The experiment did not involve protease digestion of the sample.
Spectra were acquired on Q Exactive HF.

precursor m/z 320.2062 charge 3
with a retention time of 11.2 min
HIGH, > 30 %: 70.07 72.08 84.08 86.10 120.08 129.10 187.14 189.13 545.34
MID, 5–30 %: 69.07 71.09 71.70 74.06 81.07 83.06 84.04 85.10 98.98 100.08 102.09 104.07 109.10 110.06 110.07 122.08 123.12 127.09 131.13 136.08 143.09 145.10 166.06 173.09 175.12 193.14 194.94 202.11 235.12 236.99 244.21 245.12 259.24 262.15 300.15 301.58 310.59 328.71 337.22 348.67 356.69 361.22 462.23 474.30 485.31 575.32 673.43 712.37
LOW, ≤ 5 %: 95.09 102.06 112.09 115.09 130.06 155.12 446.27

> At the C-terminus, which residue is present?
Arginine (R).

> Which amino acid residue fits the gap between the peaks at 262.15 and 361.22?
Difference 99.07, in line with valine (V) (residue mass 99.07).

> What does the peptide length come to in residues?
Number of residues: 9.

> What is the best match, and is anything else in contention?
1. ATIKALVSR [confident]

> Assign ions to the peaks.
86.10 = imm L/I, 72.08 = imm V, 545.34 = y(5), 84.08 = imm K-17, 262.15 = y(2), 673.43 = y(6), 145.10 = a(2), 361.22 = y(3), 175.12 = y(1), 74.06 = imm T, 474.30 = y(4), 337.22 = y(6)^2+, 173.09 = b(2), 245.12 = y(2)-17, 328.71 = y(6)-17^2+, 485.31 = b(5), 112.09 = imm R-17

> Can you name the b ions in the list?
b2 and b5.

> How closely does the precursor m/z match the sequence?
theoretical_mz=320.2063; error=-0.4 ppm.

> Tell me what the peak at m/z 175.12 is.
The ion at m/z 175.12 is y(1), corresponding to the last residue (R), charge 1+.

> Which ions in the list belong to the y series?
y1, y2, y3, y4, y5 and y6.